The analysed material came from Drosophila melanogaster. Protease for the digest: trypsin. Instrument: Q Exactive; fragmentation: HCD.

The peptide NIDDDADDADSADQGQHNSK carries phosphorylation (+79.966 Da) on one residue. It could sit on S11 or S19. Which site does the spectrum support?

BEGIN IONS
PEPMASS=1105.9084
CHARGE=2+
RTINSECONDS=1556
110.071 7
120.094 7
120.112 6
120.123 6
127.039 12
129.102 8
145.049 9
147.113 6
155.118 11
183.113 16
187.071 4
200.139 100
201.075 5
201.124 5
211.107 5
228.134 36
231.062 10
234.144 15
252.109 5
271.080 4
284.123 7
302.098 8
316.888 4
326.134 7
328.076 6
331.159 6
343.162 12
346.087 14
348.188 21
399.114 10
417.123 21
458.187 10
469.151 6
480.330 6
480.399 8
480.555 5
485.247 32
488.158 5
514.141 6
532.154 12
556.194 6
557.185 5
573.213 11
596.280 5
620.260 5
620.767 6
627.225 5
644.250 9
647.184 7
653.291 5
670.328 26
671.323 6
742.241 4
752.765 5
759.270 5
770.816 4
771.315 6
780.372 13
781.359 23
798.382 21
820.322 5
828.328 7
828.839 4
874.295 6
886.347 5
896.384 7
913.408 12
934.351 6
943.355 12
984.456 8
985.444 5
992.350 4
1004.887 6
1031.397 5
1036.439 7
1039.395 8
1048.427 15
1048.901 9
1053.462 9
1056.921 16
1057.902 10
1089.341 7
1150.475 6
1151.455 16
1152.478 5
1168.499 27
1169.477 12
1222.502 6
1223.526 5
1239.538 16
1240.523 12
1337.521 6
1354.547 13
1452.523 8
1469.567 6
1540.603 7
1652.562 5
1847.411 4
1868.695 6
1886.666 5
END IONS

S11 fits y3 at 348.188, y4 at 485.247 and y6 at 670.328; the alternative, S19, fails to. The modified site is S11, giving NIDDDADDADS[+79.9663]ADQGQHNSK.

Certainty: very high, 99%
Peak annotations:
| m/z | ion |
|---|---|
| 110.071 | immonium H |
| 129.102 | y1-18 |
| 147.113 | y1 |
| 187.071 | int DA |
| 200.139 | a2 |
| 211.107 | b2-17 |
| 228.134 | b2 |
| 231.062 | int DD |
| 234.144 | y2 |
| 252.109 | int HN |
| 302.098 | int DDA |
| 326.134 | b3-17 |
| 331.159 | y3-17 |
| 343.162 | b3 |
| 346.087 | int DDD |
| 348.188 | y3 |
| 417.123 | int DDDA |
| 458.187 | b4 |
| 485.247 | y4 |
| 556.194 | b5-17 |
| 573.213 | b5 |
| 596.280 | y5-17 |
| 620.260 | y12-98^2 |
| 627.225 | b6-17 |
| 644.250 | b6 |
| 653.291 | y6-17 |
| 670.328 | y6 |
| 742.241 | b7-17 |
| 759.270 | b7 |
| 770.816 | y15-98^2 |
| 771.315 | y15-98^2 13C |
| 780.372 | y7-18 |
| 781.359 | y7-17 |
| 798.382 | y7 |
| 828.328 | y16-98^2 |
| 874.295 | b8 |
| 896.384 | y8-17 |
| 913.408 | y8 |
| 943.355 | y18-98^2 |
| 984.456 | y9 |
| 992.350 | y18^2 |
| 1048.901 | y19^2 |
| 1053.462 | y10-98 |
| 1056.921 | precursor-98^2 |
| 1151.455 | y10 |
| 1168.499 | y11-98 |
| 1239.538 | y12-98 |
| 1337.521 | y12 |
| 1354.547 | y13-98 |
| 1452.523 | y13 |
| 1469.567 | y14-98 |
| 1540.603 | y15-98 |